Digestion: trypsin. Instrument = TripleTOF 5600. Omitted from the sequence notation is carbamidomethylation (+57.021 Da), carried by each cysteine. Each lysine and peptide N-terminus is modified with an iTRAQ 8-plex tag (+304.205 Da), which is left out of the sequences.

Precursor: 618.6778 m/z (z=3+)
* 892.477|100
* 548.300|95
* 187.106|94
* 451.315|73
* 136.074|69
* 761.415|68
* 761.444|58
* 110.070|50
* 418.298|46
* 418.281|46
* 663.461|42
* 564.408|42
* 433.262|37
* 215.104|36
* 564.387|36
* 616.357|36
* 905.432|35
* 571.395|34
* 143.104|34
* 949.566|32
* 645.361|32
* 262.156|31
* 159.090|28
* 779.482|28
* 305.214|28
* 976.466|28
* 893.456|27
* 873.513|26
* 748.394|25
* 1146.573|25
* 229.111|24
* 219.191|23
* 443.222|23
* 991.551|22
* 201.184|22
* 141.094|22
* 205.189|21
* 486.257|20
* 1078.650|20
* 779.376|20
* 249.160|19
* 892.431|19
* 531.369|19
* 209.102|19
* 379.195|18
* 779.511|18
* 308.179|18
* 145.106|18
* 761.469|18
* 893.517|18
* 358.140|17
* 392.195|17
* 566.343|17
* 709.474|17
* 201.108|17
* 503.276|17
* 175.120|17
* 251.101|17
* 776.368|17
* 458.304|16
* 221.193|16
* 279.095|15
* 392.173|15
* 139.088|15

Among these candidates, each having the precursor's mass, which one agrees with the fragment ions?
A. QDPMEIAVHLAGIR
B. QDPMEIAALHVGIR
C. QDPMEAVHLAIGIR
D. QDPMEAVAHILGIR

Select D (QDPMEAVAHILGIR). Ion matches (b and y): 5 for A, 5 for B, 8 for C and 10 for D.

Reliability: 99%
Ion assignments:
| m/z | ion |
|---|---|
| 110.070 | immonium H |
| 175.120 | y1 |
| 305.214 | intact tag |
| 458.304 | y4 |
| 548.300 | b2 |
| 571.395 | y5 |
| 645.361 | b3 |
| 779.482 | y7 |
| 905.432 | b5 |
| 976.466 | b6 |
| 1078.650 | y10 |
| 1146.573 | b8 |